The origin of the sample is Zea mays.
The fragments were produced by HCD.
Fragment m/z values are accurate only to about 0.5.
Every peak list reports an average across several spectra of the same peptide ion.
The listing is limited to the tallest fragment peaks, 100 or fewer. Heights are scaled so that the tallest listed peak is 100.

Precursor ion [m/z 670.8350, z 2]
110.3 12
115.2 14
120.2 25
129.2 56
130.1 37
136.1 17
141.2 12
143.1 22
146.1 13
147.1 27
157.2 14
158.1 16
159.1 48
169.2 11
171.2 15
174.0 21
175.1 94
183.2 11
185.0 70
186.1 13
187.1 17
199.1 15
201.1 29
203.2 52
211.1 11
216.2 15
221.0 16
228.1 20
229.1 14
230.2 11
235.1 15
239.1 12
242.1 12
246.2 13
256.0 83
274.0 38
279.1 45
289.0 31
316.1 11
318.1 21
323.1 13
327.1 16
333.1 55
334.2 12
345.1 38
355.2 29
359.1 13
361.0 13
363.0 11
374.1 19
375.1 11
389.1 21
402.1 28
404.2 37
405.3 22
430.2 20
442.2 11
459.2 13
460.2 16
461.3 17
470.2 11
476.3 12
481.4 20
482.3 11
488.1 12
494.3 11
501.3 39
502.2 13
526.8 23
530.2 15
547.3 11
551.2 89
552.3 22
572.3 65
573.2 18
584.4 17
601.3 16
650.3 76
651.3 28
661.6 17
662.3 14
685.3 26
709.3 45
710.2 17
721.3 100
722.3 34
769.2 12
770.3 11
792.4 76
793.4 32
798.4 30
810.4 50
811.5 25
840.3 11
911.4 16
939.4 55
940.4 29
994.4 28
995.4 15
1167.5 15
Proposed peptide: [Acetyl]-MDIETHAAALAR - very strong
Modified residues: acetylation on the N-terminus; Bonds covered: 11 of 11; Stretches of unproven order: none
Peak annotations: a1 at 146.1 | b1 at 174.0 | y1 at 175.1 | y2-H2O at 228.1 | y2 at 246.2 | b2 at 289.0 | y7^2+ at 355.2 | y3 at 359.1 | a3 at 374.1 | b3 at 402.1 | y4 at 430.2 | y9^2+ at 470.2 | y5 at 501.3 | y5 isotope at 502.2 | y10^2+ at 526.8 | y6 at 572.3 | y6 isotope at 573.2 | y7 at 709.3 | y7 isotope at 710.2 | b6 at 769.2 | y8 at 810.4 | y8 isotope at 811.5 | b7 at 840.3 | b8 at 911.4 | y9 at 939.4 | y9 isotope at 940.4 | y11 at 1167.5